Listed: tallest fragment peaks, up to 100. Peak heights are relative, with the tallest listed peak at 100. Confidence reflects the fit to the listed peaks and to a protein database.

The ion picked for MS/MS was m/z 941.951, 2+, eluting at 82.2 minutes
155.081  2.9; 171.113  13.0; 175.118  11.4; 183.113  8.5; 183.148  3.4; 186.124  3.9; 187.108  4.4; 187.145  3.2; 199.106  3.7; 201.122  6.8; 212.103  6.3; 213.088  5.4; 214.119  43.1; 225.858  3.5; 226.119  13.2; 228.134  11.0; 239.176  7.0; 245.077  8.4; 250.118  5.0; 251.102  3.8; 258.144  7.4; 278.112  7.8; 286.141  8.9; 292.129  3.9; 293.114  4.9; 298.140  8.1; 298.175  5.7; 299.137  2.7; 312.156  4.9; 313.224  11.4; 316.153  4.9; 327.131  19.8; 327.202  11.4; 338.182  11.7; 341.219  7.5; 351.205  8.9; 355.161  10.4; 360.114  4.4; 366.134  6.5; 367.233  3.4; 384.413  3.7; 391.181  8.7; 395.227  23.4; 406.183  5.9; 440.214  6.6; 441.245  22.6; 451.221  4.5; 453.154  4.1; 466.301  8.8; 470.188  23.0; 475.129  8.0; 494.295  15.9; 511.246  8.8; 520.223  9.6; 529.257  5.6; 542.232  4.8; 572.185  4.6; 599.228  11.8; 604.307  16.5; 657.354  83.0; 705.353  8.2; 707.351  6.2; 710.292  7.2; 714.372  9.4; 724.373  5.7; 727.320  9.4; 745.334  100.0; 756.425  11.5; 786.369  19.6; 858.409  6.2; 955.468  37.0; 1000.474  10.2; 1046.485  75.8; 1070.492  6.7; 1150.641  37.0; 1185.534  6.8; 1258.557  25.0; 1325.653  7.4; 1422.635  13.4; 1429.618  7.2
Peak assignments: y3 at 391.181, y4 at 520.223, y6 at 745.334, y7 at 858.409, y8 at 955.468, y9 at 1070.492, y10 at 1185.534, y12 at 1429.618, b2 at 171.113, b4 at 341.219, y2-H2O at 258.144, y6-H2O at 727.320, a4 at 313.224, int GLG at 228.134, int GID at 286.141, int PQE at 355.161, int PQED at 470.188, int DEDD at 475.129, int PQEDE at 599.228
What it could be:
#1 LGLGIDEDDPLPQEDEK: 0.99
Modifications: none
Formula: C80H127N19O33
Monoisotopic mass: 1881.8844 Da
Share of listed intensity explained: 30%
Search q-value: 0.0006

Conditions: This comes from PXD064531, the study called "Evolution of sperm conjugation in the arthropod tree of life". Experimental condition: organism: Cuerna striata; material: spermatostyles (pooled from several males); extract: SDS-PAGE gel slice, in-gel tryptic digest; fraction: gel slice 2. Cleaved with trypsin. MS instrument: Orbitrap Fusion Lumos.